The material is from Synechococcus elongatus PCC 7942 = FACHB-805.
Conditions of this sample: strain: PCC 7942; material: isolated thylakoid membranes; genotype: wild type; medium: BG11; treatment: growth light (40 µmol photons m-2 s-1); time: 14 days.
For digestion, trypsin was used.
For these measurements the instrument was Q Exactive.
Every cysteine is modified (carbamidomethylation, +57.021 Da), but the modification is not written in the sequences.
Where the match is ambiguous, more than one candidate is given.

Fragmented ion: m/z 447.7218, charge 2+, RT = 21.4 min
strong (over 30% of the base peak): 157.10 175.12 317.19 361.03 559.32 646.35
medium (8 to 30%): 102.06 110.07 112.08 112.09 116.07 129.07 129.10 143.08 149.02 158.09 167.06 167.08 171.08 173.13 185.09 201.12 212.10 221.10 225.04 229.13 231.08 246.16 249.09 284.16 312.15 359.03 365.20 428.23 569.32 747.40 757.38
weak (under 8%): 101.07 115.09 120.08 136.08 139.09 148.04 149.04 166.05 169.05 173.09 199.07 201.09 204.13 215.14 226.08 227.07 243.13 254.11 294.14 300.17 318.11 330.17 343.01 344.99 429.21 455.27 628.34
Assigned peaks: 175.12 is y(1) | 246.16 is y(2) | 317.19 is y(3) | 559.32 is y(5) | 646.35 is y(6) | 747.40 is y(7) | 249.09 is b(2) | 158.09 is y(1)-NH3 | 229.13 is y(2)-NH3 | 300.17 is y(3)-NH3 | 428.23 is y(4)-H2O | 429.21 is y(4)-NH3 | 628.34 is y(6)-H2O | 365.20 is y(7)-H2O^2 | 185.09 is b(2)-CH4SO | 231.08 is b(2)-H2O | 318.11 is b(3)-H2O | 221.10 is a(2) | 115.09 is AA-CO internal | 143.08 is AA internal | 173.09 is EA-CO internal | 173.13 is SL-CO internal | 201.09 is EA internal | 201.12 is SL internal | 215.14 is LE-CO internal | 243.13 is LE internal | 312.15 is SLE-H2O internal | 330.17 is SLE internal | 102.06 is Imm-E | 112.09 is Imm-R-NH3
Putative peptide: M(+15.99)TSLEAAR (confidence 0.99)
Modifications: oxidation on M1 | Mass error: +1.5 ppm | Share of listed intensity explained: 54% | Bond coverage: 6 of 7 | Neutral mass: 893.429 Da